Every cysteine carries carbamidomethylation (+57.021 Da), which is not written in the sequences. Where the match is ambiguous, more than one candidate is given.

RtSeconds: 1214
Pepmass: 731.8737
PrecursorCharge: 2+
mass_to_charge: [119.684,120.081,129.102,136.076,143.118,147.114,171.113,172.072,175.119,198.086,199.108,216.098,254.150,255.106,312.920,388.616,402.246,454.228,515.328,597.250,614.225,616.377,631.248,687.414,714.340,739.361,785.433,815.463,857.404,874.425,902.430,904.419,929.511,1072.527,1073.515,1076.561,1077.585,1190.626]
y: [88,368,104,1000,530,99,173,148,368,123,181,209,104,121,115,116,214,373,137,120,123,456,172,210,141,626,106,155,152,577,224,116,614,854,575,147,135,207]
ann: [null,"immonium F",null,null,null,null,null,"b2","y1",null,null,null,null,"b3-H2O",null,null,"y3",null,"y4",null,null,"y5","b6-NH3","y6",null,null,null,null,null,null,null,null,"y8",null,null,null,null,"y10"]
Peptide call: GNTNFNQATLNLR
Posterior probability: 50%
Other contenders: GNTNFNQATINLR (50%)

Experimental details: Sample conditions: organism: Helicobacter pylori. Proteolysis was carried out with trypsin.